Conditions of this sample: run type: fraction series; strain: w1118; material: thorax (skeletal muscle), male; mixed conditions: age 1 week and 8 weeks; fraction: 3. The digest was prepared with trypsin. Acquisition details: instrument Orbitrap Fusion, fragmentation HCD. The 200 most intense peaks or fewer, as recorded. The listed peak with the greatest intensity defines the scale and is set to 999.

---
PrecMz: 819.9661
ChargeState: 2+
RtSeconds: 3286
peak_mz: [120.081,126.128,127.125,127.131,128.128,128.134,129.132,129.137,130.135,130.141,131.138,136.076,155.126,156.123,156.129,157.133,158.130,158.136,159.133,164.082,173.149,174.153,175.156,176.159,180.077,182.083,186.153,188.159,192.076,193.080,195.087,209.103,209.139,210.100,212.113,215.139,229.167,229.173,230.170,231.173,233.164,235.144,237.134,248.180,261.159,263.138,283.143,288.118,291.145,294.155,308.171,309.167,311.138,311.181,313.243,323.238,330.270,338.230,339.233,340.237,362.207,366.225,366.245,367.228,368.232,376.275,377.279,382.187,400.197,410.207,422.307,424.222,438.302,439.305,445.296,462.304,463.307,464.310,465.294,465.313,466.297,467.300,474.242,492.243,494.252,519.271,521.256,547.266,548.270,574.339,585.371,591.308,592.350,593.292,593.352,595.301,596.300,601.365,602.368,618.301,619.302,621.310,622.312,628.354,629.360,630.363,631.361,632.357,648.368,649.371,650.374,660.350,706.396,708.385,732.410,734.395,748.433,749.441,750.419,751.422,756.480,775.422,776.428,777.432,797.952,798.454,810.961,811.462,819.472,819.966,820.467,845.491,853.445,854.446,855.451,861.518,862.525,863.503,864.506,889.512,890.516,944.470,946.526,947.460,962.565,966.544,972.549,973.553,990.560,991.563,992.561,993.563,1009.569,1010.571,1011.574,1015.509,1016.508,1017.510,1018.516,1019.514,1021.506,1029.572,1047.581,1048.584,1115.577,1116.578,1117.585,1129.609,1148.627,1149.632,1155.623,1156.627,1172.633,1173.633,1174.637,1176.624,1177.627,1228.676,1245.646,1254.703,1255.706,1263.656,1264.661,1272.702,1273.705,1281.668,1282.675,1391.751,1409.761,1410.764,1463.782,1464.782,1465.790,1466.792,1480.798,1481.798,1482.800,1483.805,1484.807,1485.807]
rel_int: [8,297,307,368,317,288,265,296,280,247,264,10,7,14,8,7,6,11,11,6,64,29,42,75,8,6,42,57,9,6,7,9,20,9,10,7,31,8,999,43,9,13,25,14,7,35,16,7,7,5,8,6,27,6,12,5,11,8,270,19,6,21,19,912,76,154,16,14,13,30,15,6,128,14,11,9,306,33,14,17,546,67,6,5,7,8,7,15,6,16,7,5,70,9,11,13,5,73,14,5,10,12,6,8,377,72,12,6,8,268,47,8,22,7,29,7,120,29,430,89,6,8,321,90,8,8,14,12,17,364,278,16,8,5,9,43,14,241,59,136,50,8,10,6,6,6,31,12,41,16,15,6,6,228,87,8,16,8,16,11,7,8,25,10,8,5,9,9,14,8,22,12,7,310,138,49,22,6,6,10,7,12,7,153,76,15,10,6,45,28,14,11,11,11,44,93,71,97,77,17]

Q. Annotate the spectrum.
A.
376.275,y(1) +K(+229.16)
463.307,y(2) +S
592.350,y(3) +E
649.371,y(4) +G
750.419,y(5) +T
863.503,y(6) +I
1010.571,y(7) +F
1173.633,y(8) +Y
1272.702,y(9) +V
367.228,b(1) +(+229.16)-H
466.297,b(2) +V
629.360,b(3) +Y
776.428,b(4) +F
889.512,b(5) +I
990.560,b(6) +T
1047.581,b(7) +G
1176.624,b(8) +E
1263.656,b(9) +S
445.296,y(2)-H2O
574.339,y(3)-H2O
631.361,y(4)-H2O
732.410,y(5)-H2O
845.491,y(6)-H2O
1155.623,y(8)-H2O
1254.703,y(9)-H2O
972.549,b(6)-H2O
1029.572,b(7)-H2O
1245.646,b(9)-H2O
339.233,a(1)
438.302,a(2)
601.365,a(3)
748.433,a(4)
861.518,a(5)
962.565,a(6)
1148.627,a(8)
810.961,parent-H2O++
819.966,parent++
215.139,int(IT)
233.164,int(FI-CO)
235.144,int(VY-CO)
261.159,int(FI)
263.138,int(VY)
283.143,int(YF-CO)
288.118,int(TGE)
311.138,int(YF)
362.207,int(FIT)
410.207,int(VYF)
424.222,int(YFI)
120.081,imm. F
136.076,imm. Y
230.170,tag ion
126.128,tag reporter
127.125,tag reporter
127.131,tag reporter
128.128,tag reporter
128.134,tag reporter
129.132,tag reporter
129.137,tag reporter
130.135,tag reporter
130.141,tag reporter
131.138,tag reporter
231.173,tag ion isotope
340.237,a(1) isotope
368.232,b(1) isotope
377.279,y(1) isotope
439.305,a(2) isotope
464.310,y(2) isotope
465.313,y(2) 2nd isotope
467.300,b(2) isotope
593.352,y(3) isotope
602.368,a(3) isotope
630.363,b(3) isotope
650.374,y(4) isotope
749.441,a(4) isotope
751.422,y(5) isotope
777.432,b(4) isotope
811.462,parent-H2O++ isotope
820.467,parent++ isotope
862.525,a(5) isotope
864.506,y(6) isotope
890.516,b(5) isotope
973.553,b(6)-H2O isotope
991.563,b(6) isotope
992.561,b(6) 2nd isotope
993.563,b(6) 3rd isotope
1011.574,y(7) isotope
1048.584,b(7) isotope
1149.632,a(8) isotope
1156.627,y(8)-H2O isotope
1174.637,y(8) isotope
1177.627,b(8) isotope
1255.706,y(9)-H2O isotope
1264.661,b(9) isotope
1273.705,y(9) isotope

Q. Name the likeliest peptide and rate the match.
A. (+229.16)-HVYFITGESK(+229.16), 99%

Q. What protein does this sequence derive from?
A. Heat shock protein 83 (Hsp83, P02828), residues 475 to 484.

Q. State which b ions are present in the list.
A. b1, b2, b3, b4, b5, b6, b7, b8 and b9.

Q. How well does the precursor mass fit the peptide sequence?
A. Using the theoretical m/z of 819.9664, one obtains an error of -0.4 ppm.

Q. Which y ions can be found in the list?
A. y1, y2, y3, y4, y5, y6, y7, y8 and y9.